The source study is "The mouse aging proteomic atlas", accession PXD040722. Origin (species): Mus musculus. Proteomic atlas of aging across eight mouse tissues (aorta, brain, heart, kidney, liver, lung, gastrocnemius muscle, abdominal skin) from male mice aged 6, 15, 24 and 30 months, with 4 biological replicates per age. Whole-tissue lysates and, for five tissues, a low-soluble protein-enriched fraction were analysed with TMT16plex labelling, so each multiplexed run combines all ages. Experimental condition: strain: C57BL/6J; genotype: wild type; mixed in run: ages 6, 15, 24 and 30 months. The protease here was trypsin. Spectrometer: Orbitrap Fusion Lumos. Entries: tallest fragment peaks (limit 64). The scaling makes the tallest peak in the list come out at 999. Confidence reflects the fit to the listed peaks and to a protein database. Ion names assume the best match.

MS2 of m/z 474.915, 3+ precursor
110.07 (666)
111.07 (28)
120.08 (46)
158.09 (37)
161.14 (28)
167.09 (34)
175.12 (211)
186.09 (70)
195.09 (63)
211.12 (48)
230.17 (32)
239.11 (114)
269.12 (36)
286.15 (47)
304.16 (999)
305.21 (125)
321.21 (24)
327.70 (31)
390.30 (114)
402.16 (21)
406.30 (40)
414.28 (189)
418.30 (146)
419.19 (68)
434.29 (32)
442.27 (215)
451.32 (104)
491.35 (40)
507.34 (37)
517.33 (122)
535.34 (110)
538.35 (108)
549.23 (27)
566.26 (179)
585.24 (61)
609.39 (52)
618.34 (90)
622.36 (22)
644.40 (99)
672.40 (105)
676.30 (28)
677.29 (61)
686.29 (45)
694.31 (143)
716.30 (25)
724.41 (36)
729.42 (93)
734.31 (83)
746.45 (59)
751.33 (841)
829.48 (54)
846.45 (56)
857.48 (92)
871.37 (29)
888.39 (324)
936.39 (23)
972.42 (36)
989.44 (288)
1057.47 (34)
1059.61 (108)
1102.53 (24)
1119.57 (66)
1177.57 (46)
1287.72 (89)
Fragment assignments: none made
Matches: no peptide assigned
Measured neutral mass: 1421.723 Da